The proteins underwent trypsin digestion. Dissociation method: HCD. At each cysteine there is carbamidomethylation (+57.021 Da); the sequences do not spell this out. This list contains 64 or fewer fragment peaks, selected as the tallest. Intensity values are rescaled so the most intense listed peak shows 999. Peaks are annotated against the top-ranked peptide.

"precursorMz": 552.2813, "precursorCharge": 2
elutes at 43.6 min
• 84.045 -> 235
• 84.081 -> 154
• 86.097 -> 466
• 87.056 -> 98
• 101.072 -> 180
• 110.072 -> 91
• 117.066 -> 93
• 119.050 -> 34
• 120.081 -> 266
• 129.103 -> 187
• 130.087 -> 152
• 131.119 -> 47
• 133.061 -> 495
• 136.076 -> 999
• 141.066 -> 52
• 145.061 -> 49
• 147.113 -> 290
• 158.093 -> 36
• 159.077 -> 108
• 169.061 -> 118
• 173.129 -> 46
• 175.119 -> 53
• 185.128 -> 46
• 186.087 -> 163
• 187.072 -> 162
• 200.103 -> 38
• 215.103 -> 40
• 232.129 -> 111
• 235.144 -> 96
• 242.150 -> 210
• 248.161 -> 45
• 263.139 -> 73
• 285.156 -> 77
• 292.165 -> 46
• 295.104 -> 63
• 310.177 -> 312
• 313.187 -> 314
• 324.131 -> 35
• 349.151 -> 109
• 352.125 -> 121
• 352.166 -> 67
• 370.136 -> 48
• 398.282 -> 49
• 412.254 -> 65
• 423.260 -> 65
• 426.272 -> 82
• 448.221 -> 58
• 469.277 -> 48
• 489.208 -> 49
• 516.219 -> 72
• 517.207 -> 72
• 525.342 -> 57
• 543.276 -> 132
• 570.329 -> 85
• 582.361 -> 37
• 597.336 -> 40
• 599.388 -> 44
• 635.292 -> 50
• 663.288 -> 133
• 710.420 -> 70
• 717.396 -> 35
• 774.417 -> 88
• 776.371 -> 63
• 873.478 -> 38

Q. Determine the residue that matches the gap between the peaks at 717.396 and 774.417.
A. Taking the difference yields 57.021, in agreement with glycine (G), residue mass 57.021.

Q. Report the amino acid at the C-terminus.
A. Lysine, i.e. K.

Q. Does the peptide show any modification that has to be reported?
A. No modification to report.

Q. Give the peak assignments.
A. {"84.045": "imm(Q-NH3)", "84.081": "imm(K-NH3)", "86.097": "imm(L/I)", "101.072": "a1", "117.066": "int. GS-CO", "120.081": "imm(F)", "129.103": "y1-H2O", "130.087": "y1-NH3", "136.076": "imm(Y)", "145.061": "int. GS", "147.113": "y1", "158.093": "a2", "169.061": "b2-NH3", "186.087": "b2", "292.165": "y2-H2O", "310.177": "y2", "349.151": "int. GSGF", "352.166": "int. GFF", "370.136": "b5-NH3", "423.260": "y3", "516.219": "b6-H2O", "517.207": "b6-NH3", "543.276": "precursor-H2O 2+", "570.329": "y4", "663.288": "b7-H2O", "717.396": "y5", "774.417": "y6", "776.371": "b8-H2O"}

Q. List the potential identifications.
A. QGGSGFFIYK (0.99)
Probable co-eluting peptide: IQAIVGQYVN, charge 2, m/z 552.81; its peaks: y1 133.061, y2 232.129, b2 242.150, b3 313.187, b4 426.272, b5 525.342, b6 582.361, b7 710.420, b8 873.478